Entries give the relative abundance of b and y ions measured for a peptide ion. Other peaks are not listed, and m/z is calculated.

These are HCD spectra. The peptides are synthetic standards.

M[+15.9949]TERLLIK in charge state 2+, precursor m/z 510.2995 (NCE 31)
147.113	86	y1
249.090	5	b2
260.197	41	y2
267.621	2	b4²⁺
324.163	25	b5²⁺
373.281	3	y3
380.705	16	b6²⁺
436.782	3	y7²⁺
437.247	3	b7²⁺
486.365	2	y4
534.234	7	b4
642.466	6	y5
647.318	30	b5
760.402	100	b6
771.509	13	y6
872.556	7	y7
873.486	70	b7

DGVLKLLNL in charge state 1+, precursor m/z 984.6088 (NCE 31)
173.056	1	b2
246.145	3	y2
272.124	87	b3
359.229	2	y3
385.208	46	b4
513.303	24	b5
600.408	26	y5
626.387	100	b6
713.492	9	y6
739.471	51	b7
812.560	1	y7
853.514	11	b8
869.582	4	y8

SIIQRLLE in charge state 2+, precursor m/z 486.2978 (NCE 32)
148.060	10	y1
201.123	22	b2
261.145	5	y2
299.687	4	b5²⁺
314.207	1	b3
386.240	5	y6²⁺
530.330	13	y4
598.367	11	b5
658.388	42	y5
711.451	11	b6
771.472	100	y6
824.535	5	b7

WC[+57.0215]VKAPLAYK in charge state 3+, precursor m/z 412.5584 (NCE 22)
147.113	10	y1
287.644	2	b4²⁺
296.179	69	y5²⁺
310.176	10	y2
323.163	7	b5²⁺
331.697	14	y6²⁺
347.117	13	b2
371.689	8	b6²⁺
381.213	29	y3
395.745	9	y7²⁺
428.231	4	b7²⁺
445.279	31	y8²⁺
446.186	7	b3
463.749	2	b8²⁺
494.297	21	y4
525.294	100	y9²⁺
545.281	3	b9²⁺
574.281	3	b4
591.350	39	y5
645.318	10	b5
662.387	17	y6
790.482	5	y7
926.492	2	b8

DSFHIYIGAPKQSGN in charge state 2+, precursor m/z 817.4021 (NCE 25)
133.061	7	y1
405.173	14	y4
487.194	79	b4
533.268	4	y5
600.278	100	b5
630.321	85	y6
642.838	33	y12²⁺
679.349	24	b12²⁺
701.358	17	y7
716.373	11	y13²⁺
722.865	19	b13²⁺
751.375	19	b14²⁺
758.379	85	y8
759.889	17	y14²⁺
763.341	59	b6
871.463	41	y9
876.425	63	b7
933.446	23	b8
1004.484	67	b9
1034.526	84	y10
1147.611	32	y11
1229.631	10	b11
1357.690	4	b12

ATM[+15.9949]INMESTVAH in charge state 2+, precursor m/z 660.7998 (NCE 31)
156.077	100	y1
173.092	8	b2
227.114	40	y2
320.127	53	b3
326.182	15	y3
427.230	11	y4
433.212	7	b4
514.262	34	y5
547.254	9	b5
574.757	10	y10²⁺
643.305	32	y6
774.345	39	y7
888.388	84	y8
1001.472	48	y9
1148.507	10	y10

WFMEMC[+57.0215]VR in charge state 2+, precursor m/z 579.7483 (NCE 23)
175.119	4	y1
274.187	1	y2
334.155	40	b2
413.174	3	y6²⁺
434.218	7	y3
465.195	5	b3
486.709	2	y7²⁺
565.258	14	y4
594.238	4	b4
694.301	27	y5
825.342	100	y6
972.410	22	y7

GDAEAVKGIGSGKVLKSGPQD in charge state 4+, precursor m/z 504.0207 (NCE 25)
134.045	6	y1
173.056	16	b2
244.093	6	b3
359.156	1	y3
373.135	2	b4
490.947	6	y15³⁺
523.970	7	y16³⁺
543.241	1	b6
547.649	43	y17³⁺
558.306	2	y11²⁺
584.660	11	b19³⁺
586.817	18	y12²⁺
590.663	39	y18³⁺
614.342	100	y19³⁺
627.346	1	b20³⁺
631.305	3	y6
652.685	7	y20³⁺
671.870	10	y14²⁺
728.357	2	b8
735.917	5	y15²⁺
744.389	5	y7
785.452	1	y16²⁺
820.970	2	y17²⁺
843.457	3	y8

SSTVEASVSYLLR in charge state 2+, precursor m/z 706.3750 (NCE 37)
175.071	4	b2
175.119	30	y1
276.119	9	b3
288.203	9	y2
375.187	2	b4
401.287	11	y3
564.350	24	y4
651.382	40	y5
750.451	21	y6
837.483	51	y7
908.520	78	y8
1037.563	100	y9
1136.631	24	y10
1237.679	6	y11

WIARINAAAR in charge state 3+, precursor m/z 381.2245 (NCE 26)
175.119	5	y1
246.156	3	y2
300.171	2	b2
317.193	3	y3
377.722	1	b6²⁺
386.233	3	y7²⁺
388.230	3	y4
413.240	2	b7²⁺
421.751	88	y8²⁺
478.293	100	y9²⁺
502.273	2	y5
615.357	2	y6

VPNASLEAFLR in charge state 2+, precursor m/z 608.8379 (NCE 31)
175.119	5	y1
197.128	9	b2
288.203	2	y2
311.171	5	b3
382.208	5	b4
435.271	4	y3
469.241	2	b5
506.309	12	y4
559.304	100	y10²⁺
635.351	19	y5
748.435	17	y6
835.467	34	y7
906.504	26	y8
1020.547	37	y9
1117.600	8	y10

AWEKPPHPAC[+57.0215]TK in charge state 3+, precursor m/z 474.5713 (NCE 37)
147.113	8	y1
248.160	10	y2
258.124	22	b2
288.644	16	y5²⁺
357.174	24	y6²⁺
387.166	2	b3
405.700	13	y7²⁺
408.191	22	y3
454.226	48	y8²⁺
479.228	23	y4
518.274	4	y9²⁺
576.281	100	y5
612.314	3	b5
713.340	13	y6
810.393	24	y7
846.426	1	b7
907.445	36	y8
1035.540	1	y9

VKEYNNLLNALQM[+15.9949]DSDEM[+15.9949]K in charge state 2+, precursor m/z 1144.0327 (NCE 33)
147.113	20	y1
228.171	61	b2
294.148	89	y2
357.213	83	b3
423.191	45	y3
520.277	33	b4
538.218	36	y4
580.309	9	b10²⁺
625.250	100	y5
740.277	54	y6
748.362	53	b6
827.377	21	y14²⁺
861.446	92	b7
887.312	54	y7
974.531	91	b8
1015.371	46	y8
1088.573	41	b9
1094.498	9	y18²⁺
1128.455	51	y9
1159.611	38	b10
1199.492	53	y10
1272.695	38	b11
1313.535	75	y11
1400.753	21	b12
1426.619	41	y12